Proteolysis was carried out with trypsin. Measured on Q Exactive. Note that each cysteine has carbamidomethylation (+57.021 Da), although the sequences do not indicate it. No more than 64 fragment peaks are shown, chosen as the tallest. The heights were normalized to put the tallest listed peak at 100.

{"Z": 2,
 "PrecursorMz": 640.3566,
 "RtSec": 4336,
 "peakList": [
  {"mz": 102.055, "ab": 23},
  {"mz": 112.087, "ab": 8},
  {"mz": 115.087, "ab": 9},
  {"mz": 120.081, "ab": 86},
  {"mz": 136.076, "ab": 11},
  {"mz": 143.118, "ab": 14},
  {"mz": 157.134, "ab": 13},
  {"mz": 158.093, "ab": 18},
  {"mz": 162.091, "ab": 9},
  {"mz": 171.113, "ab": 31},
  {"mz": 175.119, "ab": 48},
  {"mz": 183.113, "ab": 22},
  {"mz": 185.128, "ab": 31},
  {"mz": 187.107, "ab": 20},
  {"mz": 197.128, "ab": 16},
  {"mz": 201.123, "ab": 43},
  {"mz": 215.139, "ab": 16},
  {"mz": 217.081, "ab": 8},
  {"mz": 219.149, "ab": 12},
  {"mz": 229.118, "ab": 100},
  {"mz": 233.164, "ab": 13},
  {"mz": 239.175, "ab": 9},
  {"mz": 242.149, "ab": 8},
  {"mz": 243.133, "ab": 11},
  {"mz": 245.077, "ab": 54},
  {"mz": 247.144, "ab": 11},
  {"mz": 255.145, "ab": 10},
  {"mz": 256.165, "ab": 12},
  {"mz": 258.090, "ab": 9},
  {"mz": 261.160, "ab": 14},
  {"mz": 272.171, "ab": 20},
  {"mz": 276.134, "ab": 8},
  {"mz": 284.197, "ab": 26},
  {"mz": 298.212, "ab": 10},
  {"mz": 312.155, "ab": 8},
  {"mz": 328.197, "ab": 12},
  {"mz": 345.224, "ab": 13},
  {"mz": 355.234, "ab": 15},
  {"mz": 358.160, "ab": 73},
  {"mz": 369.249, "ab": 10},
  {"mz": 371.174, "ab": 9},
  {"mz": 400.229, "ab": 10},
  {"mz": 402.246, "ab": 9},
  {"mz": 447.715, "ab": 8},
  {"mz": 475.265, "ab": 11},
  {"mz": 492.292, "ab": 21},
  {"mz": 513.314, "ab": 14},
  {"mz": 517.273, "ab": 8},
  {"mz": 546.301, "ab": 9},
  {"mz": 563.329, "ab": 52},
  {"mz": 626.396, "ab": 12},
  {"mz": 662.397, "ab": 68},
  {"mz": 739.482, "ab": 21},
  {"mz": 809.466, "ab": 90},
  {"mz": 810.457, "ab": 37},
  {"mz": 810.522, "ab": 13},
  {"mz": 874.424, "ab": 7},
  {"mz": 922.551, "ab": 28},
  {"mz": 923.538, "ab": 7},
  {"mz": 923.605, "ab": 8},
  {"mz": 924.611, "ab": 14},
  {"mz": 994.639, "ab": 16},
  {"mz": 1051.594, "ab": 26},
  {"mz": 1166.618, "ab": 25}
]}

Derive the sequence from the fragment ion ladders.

Precursor: m/z 640.3566; charge: 2+; neutral mass: 1278.699 Da.

y series, read from the C-terminus, starting from water plus a proton (19.018):
y1 175.119: +156.101 = R
y3 345.224: +170.105 = a gap consistent with A + V, or G + L/I
y4 492.292: +147.068 = F
y5 563.329: +71.037 = A
y6 662.397: +99.068 = V
y7 809.466: +147.069 = F
y8 922.551: +113.085 = L/I
y9 1051.594: +129.043 = E
y10 1166.618: +115.024 = D
Delta mass, final y ion to intact peptide (MH+): 113.09 = L/I

Take a proton (1.007) as the start and read the b series from the N-terminus:
b2 229.118: +228.111 = a gap consistent with D + L/I, or E + V, or M + P
b3 358.160: +129.042 = E

Putting the steps together: LDELFVAF[gap 170.105]R. This is not a full sequence. Read L as L or I.

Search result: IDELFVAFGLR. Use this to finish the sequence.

170.105 = GL (calculated 170.106)
Whole peptide: calculated 1278.697 Da, measured 1278.699.

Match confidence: 0.99
Marked peaks:
b2	229.118
y7	809.466
immonium F	120.081
b3	358.160
y6	662.397
internal DE	245.077
y5	563.329
y1	175.119
a2	201.123
internal VA	171.113
y8	922.551
y9	1051.594
y10	1166.618
immonium E	102.055
y4	492.292
y1-NH3	158.093
internal EL-CO	215.139
internal LF	261.160
internal VA-CO	143.118
y3	345.224
internal LF-CO	233.164
y3-NH3	328.197
internal FV-CO	219.149
internal EL	243.133
y4-NH3	475.265
internal FV	247.144
y5-NH3	546.301
internal DE-CO	217.081
internal AFG	276.134
immonium R-NH3	112.087